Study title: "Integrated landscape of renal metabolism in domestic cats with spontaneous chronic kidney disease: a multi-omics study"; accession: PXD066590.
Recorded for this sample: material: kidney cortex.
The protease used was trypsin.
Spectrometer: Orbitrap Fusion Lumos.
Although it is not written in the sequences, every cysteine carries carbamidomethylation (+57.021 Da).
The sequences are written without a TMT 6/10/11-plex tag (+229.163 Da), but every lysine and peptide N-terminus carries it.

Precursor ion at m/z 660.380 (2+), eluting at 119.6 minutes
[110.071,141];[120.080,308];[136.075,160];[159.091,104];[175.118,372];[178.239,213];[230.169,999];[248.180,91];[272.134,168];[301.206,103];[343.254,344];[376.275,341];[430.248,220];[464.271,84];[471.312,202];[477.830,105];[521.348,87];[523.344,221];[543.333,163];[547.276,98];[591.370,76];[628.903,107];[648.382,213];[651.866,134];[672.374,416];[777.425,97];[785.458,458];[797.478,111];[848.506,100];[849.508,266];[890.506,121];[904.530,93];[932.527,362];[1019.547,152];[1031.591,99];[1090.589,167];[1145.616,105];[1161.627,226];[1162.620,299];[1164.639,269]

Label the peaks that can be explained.
120.080  imm(F)
175.118  y1
230.169  intact tag
272.134  y2-NH3
301.206  b1
430.248  b2
543.333  b3
648.382  y5
651.866  p-NH3++
672.374  b4
777.425  y6
785.458  b5
890.506  y7
904.530  a6
932.527  b6
1019.547  y8
1031.591  b7

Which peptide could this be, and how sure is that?
* AEIELFVNR, 99%

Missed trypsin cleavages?
Zero missed sites.

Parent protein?
Transmembrane 9 superfamily member (TM9SF2, A0ABI7WLH4), residues 57 to 65.

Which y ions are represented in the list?
y1, y5, y6, y7 and y8.